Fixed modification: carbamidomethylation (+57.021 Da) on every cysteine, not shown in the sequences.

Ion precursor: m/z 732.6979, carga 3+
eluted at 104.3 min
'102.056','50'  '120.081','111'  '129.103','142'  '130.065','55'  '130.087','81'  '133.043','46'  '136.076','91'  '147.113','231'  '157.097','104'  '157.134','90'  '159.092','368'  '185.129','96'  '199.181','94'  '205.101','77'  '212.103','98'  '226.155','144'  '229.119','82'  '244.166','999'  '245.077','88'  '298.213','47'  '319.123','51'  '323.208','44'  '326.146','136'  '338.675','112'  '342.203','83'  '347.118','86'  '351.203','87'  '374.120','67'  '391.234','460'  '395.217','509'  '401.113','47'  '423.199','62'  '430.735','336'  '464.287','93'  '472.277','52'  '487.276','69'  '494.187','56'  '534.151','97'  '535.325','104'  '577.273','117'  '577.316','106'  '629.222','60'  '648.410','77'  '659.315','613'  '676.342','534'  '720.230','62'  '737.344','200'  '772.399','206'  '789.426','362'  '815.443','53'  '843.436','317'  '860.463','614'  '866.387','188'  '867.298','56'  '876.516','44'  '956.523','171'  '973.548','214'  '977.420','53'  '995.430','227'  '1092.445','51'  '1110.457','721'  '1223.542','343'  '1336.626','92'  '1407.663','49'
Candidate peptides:
* PNNPPGVLALLDEECWFPK (fairly high)
Modifications: only the fixed ones
Formula: C101H150N24O29S
Mass error: -0.1 ppm
Intensity explained: 84%
Bonds covered: 16 of 18
Measured neutral mass: 2195.072 Da
Order not shown by the fragments: P1-N2, P5-G6
Labelled peaks: {"y2": 244.166, "y8": 1110.457, "b9": 860.463, "b7-17": 659.315, "b7": 676.342, "y3": 391.234, "imm W": 159.092, "b8": 789.426, "y9": 1223.542, "b9-17": 843.436, "y1": 147.113, "y7": 995.430, "b10": 973.548, "b8-17": 772.399, "y5": 737.344, "y6": 866.387, "b10-17": 956.523, "y2-18": 226.155, "y1-18": 129.103, "b3": 326.146, "b6": 577.273, "imm F": 120.081, "y4": 577.316, "GV internal": 157.097, "PPGVLA internal": 535.325, "b2": 212.103, "DEEC internal": 534.151, "LA internal": 185.129, "PPGVL internal": 464.287, "y10": 1336.626, "LA-28 internal": 157.134, "DE internal": 245.077, "PPGV internal": 351.203, "CW internal": 347.118, "LLD internal": 342.203, "LD internal": 229.119, "y1-17": 130.087, "DEE internal": 374.120, "b4": 423.199, "CWF internal": 494.187, "y7-18": 977.420, "y8-18": 1092.445, "CW-28 internal": 319.123, "imm E": 102.056, "y11": 1407.663, "LAL internal": 298.213, "imm C(cam)": 133.043}

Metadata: Source organism: Homo sapiens. Sample conditions: material: kidney tissue; method: LC-MS/MS, Q Exactive HF. Proteins were subjected to digestion with trypsin. Note that fragmentation was by HCD.